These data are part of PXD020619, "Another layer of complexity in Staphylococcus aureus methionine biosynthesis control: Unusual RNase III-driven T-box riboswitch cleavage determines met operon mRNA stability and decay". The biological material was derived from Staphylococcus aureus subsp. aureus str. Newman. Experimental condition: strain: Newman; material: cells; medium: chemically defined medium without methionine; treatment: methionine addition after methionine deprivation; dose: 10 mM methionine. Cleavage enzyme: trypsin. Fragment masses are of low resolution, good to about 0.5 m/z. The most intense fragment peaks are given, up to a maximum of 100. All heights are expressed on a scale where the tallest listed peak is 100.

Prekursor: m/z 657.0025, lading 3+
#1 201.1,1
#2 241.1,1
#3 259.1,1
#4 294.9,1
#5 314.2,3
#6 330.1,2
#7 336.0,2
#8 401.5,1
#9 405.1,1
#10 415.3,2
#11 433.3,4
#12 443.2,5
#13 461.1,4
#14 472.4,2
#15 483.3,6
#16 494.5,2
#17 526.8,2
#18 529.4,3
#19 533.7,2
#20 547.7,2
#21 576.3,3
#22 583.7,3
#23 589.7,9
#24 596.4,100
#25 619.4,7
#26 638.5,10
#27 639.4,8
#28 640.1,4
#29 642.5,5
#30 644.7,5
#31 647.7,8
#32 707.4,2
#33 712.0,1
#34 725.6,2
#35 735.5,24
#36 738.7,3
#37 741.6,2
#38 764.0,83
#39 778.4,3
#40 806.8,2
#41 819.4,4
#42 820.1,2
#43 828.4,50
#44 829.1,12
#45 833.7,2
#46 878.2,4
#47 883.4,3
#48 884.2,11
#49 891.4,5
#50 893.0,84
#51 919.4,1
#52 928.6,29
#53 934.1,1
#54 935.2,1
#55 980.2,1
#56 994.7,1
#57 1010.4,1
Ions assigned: y8++ = 483.3, y9++ +E = 547.7, y10++ +P = 596.4, y12++ +YD = 735.5, y13++ +G = 764.0, y14++ +E = 828.4, y16++ +AE = 928.6, b3 +IAE = 314.2, b4 +E = 443.2, b7 +GYD = 778.4, y14-H2O++ = 819.4, y15-H2O+++ = 589.7, b16-H2O++ or y15-H2O++ = 884.2, y15++ or b16++ = 893.0
Match: IAEEGYDPEYGAR[Label:13C(6)15N(4)]PLIR[Label:13C(6)15N(4)]
Confidence: 99%
Formula: C75[13C]12H133N15[15N]8O28
Theoretical neutral mass: 1967.9856 Da
Explained intensity: 76%
Backbone bonds with an ion: 7 of 16
Protein: ATP-dependent Clp protease ATP-binding subunit ClpC (clpC, Q99W78)
Species: Staphylococcus aureus